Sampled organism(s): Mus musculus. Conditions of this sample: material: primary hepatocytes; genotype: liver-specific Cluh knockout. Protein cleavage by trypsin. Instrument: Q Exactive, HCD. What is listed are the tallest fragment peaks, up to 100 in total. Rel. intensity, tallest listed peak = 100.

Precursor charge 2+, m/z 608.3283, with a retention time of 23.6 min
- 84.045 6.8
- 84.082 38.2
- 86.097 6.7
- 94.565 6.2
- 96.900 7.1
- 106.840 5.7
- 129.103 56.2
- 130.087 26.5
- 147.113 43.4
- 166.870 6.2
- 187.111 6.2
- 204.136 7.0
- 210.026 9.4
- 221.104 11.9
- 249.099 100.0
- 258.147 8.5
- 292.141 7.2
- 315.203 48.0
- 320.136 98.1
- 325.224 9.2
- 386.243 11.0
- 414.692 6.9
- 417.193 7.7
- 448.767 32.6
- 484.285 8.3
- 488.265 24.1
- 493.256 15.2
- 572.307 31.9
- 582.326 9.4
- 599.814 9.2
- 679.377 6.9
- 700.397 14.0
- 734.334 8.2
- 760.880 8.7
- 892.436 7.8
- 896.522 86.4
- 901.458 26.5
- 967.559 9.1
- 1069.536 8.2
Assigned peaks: {"147.113": "y1", "315.203": "y3", "386.243": "y4", "572.307": "y6", "700.397": "y7", "896.522": "y9", "448.767": "y9^2", "967.559": "y10", "484.285": "y10^2", "249.099": "b2", "320.136": "b3", "417.193": "b4", "901.458": "b9", "1069.536": "b11", "129.103": "y1-18", "130.087": "y1-17", "84.045": "a1", "221.104": "a2", "292.141": "a3", "599.814": "p-17^2", "325.224": "PVK internal", "582.326": "PVKGEA internal", "84.082": "immonium K-17"}
Proposed sequence: [-17.0265]-QHAPVKGEAPAK (very high)
Molecular formula: C54H86N16O16
Cleavages seen: 8 of 11
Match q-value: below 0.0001
Protein's organism: Mus musculus
Precursor neutral mass: 1214.642 Da